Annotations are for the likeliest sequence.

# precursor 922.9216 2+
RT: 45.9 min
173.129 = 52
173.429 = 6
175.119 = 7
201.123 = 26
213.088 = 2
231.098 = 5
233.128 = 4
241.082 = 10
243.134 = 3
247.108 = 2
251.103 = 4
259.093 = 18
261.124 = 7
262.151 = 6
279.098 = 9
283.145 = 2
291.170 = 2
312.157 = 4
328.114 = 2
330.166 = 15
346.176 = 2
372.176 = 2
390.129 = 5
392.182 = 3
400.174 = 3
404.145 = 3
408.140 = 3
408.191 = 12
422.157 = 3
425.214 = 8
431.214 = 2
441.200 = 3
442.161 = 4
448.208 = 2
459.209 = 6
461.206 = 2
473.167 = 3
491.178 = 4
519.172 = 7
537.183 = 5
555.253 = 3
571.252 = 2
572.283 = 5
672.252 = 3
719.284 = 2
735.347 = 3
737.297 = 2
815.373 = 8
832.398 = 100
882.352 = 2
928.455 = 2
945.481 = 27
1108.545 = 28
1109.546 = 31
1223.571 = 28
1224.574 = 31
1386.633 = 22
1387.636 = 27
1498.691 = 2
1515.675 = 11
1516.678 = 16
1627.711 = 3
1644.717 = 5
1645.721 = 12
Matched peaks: 173.129 (a_2), 175.119 (y_1), 201.123 (b_2), 231.098 (internal-EE-28), 233.128 (internal-PY-28), 241.082 (internal-EE-18), 243.134 (internal-IE), 251.103 (internal-YS), 259.093 (internal-EE), 261.124 (internal-PY), 262.151 (y_2), 279.098 (internal-YD), 312.157 (b_3-18), 330.166 (b_3), 372.176 (internal-IEE), 390.129 (internal-EYD-18), 392.182 (internal-DYL), 404.145 (internal-EEY-18), 408.140 (internal-EYD), 408.191 (y_3-17), 422.157 (internal-EEY), 425.214 (y_3), 431.214 (a_4), 441.200 (b_4-18), 442.161 (internal-YDY), 459.209 (b_4), 537.183 (internal-EEYD), 555.253 (y_4-17), 571.252 (internal-PYFY), 572.283 (y_4), 719.284 (b_6-18), 735.347 (y_5), 737.297 (b_6), 815.373 (y_6-17), 832.398 (y_6), 882.352 (b_7-18), 928.455 (y_7-17), 945.481 (y_7), 1108.545 (y_8), 1109.546 (y_8+i), 1223.571 (y_9), 1224.574 (y_9+i), 1386.633 (y_10), 1387.636 (y_10+i), 1515.675 (y_11), 1516.678 (y_11+i), 1644.717 (y_12)
Call: SIEEYDYLPYFYSR
Conf.: 99%
Modifications: none; Matched intensity: 91%; Cleavages seen: 12 of 13; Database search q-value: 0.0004; Measured neutral mass: 1843.829 Da; Residues the ladder does not order: S1-I2

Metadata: Digested with trypsin. Fragmentation by HCD; spectra measured on Orbitrap Fusion.